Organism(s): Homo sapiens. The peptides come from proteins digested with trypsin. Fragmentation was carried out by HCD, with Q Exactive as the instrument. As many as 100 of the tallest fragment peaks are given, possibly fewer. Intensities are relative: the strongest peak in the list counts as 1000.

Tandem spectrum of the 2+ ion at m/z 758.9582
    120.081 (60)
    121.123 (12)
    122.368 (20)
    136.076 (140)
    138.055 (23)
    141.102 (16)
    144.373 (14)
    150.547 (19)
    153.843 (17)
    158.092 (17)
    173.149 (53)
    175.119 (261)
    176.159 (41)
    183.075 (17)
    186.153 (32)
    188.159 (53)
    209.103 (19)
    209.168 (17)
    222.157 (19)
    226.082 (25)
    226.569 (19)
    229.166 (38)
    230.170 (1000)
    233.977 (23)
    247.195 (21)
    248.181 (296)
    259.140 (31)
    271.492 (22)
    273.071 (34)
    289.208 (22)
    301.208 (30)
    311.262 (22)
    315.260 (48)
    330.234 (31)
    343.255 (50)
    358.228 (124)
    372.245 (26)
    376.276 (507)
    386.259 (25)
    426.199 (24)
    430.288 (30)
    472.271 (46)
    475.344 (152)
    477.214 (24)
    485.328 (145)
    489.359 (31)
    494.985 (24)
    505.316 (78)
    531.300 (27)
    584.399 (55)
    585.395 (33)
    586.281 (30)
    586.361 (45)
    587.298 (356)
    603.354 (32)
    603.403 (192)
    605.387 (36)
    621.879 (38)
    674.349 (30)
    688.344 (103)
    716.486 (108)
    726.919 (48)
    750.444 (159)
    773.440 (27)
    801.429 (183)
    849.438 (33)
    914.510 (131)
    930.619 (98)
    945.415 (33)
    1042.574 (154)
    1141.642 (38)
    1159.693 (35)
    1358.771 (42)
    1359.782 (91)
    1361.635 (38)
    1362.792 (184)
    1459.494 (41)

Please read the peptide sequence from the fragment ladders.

The neutral mass of the precursor (m/z 758.9582, 2+) is 1515.902 Da.

Stepping through the y ions from the C-terminus, beginning from water plus a proton (19.018):
y1 376.276: +357.258 = K(+229.16)
y2 475.344: +99.068 = V
y3 603.403: +128.059 = Q
y4 716.486: +113.083 = L/I
y6 930.619: +214.133 = possibly L/I + T (order not shown)
y8 1159.693: +229.074 = possibly D + N (order not shown)
Between the last y ion and the whole peptide (MH+): 357.22 = Q with the terminal +229.16

Here is the b series, read from the N-terminus and starting from a proton (1.007):
b1 358.228: +357.221 = Q with the terminal +229.16
b2 472.271: +114.043 = N
b3 587.298: +115.027 = D
b4 688.344: +101.046 = T
b5 801.429: +113.085 = L/I
b6 914.510: +113.081 = L/I
b7 1042.574: +128.064 = Q
b8 1141.642: +99.068 = V
From the last b ion to the whole peptide (MH+ - H2O): 357.26 = K(+229.16)

The match is (tmt)-QNDTLLQVK(tmt) (calculated mass 1515.903 Da). The ladders do not distinguish L from I.

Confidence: confident
Peak assignments: 376.276: y1 +K(tmt); 475.344: y2 +V; 603.403: y3 +Q; 716.486: y4 +L; 930.619: y6 +TL; 1159.693: y8 +ND; 358.228: b1 +(tmt)-Q; 472.271: b2 +N; 587.298: b3 +D; 688.344: b4 +T; 801.429: b5 +L; 914.510: b6 +L; 1042.574: b7 +Q; 1141.642: b8 +V; 585.395: y3-H2O; 330.234: a1; 773.440: a5; 750.444: parent-NH3++; 230.170: cleaved tag